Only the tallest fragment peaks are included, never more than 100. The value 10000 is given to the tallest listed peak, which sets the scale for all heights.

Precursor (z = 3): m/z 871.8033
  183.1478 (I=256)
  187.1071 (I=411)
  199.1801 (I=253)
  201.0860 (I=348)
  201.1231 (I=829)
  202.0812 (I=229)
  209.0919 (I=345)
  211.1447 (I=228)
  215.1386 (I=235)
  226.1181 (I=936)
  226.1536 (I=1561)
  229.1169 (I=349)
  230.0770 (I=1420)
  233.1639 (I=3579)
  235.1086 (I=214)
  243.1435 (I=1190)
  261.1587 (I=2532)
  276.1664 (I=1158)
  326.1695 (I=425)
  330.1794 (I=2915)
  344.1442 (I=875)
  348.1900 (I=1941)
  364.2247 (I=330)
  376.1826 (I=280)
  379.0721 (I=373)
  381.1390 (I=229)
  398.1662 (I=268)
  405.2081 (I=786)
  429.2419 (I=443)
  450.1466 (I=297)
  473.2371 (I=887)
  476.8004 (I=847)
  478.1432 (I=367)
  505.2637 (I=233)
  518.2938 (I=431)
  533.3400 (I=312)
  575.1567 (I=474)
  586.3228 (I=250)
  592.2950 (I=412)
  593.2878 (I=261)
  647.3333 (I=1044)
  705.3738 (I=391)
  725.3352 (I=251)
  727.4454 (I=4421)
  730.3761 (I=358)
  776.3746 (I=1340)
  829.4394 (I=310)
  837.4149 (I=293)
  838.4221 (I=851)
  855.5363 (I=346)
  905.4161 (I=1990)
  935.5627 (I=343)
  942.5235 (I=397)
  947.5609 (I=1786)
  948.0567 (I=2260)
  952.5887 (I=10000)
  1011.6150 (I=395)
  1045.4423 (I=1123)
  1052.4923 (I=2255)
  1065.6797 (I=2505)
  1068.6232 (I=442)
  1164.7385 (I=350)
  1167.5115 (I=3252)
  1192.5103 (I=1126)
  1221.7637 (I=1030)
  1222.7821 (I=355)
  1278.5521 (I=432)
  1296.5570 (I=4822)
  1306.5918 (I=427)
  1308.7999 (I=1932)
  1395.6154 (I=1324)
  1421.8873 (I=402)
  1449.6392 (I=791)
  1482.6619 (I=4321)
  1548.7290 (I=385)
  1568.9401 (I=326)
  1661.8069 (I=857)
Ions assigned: 276.17: y2, 727.45: y6, 364.22: y6²⁺, 855.54: y7, 952.59: y8, 476.80: y8²⁺, 1065.68: y9, 533.34: y9²⁺, 1164.74: y10, 1221.76: y11, 1308.80: y12, 1421.89: y13, 1568.94: y14, 947.56: y17²⁺, 1011.62: y18²⁺, 1068.62: y19²⁺, 230.08: b3, 379.07: b4, 478.14: b5, 1045.44: b10, 1192.51: b11, 1449.64: b14, 725.34: b14²⁺, 1548.73: b15, 1661.81: b16, 935.56: y8-NH3, 575.16: b6-NH3, 202.08: a3, 450.15: a5, 183.15: int LP-CO, 201.12: int LS, 211.14: int LP, 215.14: int LT, 226.15: int KP, 229.12: int VE, 233.16: int FL-CO, 243.14: int NK, 261.16: int FL, 326.17: int PVE, 330.18: int FLS-H2O, 348.19: int FLS, 473.24: int PVEF, 586.32: int PVEFL, 948.06: y17²⁺ M+1
Candidate: GGDC[Methylthio]VNKPVEFLSGVLPKPLQLTR 99%
Precursor error: +2.4 ppm
Backbone bonds with an ion: 15 of 23
Precursor neutral mass: 2612.388 Da

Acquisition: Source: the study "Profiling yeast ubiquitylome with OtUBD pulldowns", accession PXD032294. This sample is of Saccharomyces cerevisiae origin. Sample conditions: material: whole cell lysate, affinity pulldown eluate; medium: YPD; time: mid-exponential phase. Enzyme used for proteolysis: trypsin. Instrument: Q Exactive.